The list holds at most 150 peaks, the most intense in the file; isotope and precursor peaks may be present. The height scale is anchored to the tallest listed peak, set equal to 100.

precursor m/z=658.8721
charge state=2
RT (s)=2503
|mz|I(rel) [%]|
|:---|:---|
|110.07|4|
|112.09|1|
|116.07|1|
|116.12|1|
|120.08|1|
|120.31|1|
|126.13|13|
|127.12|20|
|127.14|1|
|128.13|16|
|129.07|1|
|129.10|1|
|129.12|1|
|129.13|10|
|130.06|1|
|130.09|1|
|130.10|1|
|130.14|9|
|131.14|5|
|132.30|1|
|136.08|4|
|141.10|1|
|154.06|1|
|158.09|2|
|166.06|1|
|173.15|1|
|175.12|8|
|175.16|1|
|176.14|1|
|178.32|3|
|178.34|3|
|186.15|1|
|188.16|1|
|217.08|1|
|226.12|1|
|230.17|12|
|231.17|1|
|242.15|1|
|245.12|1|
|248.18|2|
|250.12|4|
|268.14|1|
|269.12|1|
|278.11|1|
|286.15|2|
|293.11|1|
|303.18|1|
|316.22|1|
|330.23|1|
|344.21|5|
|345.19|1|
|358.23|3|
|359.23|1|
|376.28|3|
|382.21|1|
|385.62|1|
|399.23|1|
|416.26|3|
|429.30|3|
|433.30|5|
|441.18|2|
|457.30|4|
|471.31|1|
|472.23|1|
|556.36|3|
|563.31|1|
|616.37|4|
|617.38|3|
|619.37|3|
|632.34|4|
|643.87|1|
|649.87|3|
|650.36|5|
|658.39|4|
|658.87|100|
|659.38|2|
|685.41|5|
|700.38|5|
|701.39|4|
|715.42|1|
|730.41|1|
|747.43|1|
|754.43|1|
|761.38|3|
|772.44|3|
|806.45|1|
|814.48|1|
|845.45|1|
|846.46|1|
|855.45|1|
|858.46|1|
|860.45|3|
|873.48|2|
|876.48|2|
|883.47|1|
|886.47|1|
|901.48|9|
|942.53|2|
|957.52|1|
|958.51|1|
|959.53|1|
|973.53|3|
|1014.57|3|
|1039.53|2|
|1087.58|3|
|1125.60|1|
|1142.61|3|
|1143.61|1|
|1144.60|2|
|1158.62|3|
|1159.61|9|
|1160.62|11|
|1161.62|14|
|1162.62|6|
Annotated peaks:
658.87: precursor++
127.12: reporter
128.13: reporter
126.13: reporter
230.17: cleaved tag
129.13: reporter
901.48: b6
130.14: reporter
175.12: y1
685.41: b4
131.14: reporter
650.36: precursor-NH3++
344.21: b1
632.34: y5
457.30: b2
649.87: precursor-H2O++
556.36: b3
416.26: y3
860.45: y7
772.44: b5
761.38: y6
1014.57: b7
1142.61: b8
973.53: y8
429.30: a2
873.48: a6
286.15: y2-NH3
158.09: y1-NH3
659.38: precursor++ 13C
883.47: b6-H2O
754.43: b5-H2O
231.17: cleaved tag 13C
399.23: y3-NH3
303.18: y2
1125.60: b8-NH3
112.09: immonium R-NH3
Likeliest peptide: [+229.1629]-NLVESELQR
Certainty: secure
Next best: nothing close
Modifications: a TMT 6/10/11-plex tag on the N-terminus | Chemical formula: C53[13C]4H98N15[15N]O19 | Error: -0.2 ppm | Explained intensity: 64% | Backbone bonds with an ion: 8 of 8 | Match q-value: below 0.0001 | From protein: Coiled-coil and C2 domain-containing protein 1A (CC2D1A, Q6P1N0) | Residues: 940-948 | Measured neutral mass: 1315.730 Da | Residues the ladder does not order: none

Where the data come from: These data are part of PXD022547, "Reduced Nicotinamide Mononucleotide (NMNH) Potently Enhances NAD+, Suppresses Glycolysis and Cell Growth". The sample comes from Homo sapiens. The study tests whether reduced nicotinamide mononucleotide (NMNH) raises NAD+ and NADH more strongly than NMN and how it affects glycolysis, the TCA cycle and cell growth. Proteomics of human cultured cells treated with NMNH or control used TMT sixplex labelling, so each run holds a mix of conditions, apparently split into HPLC fractions. Sample details: material: cultured cells. The peptides come from proteins digested with trypsin. The measurements used Orbitrap Fusion Lumos as the mass spectrometer and HCD for fragmentation.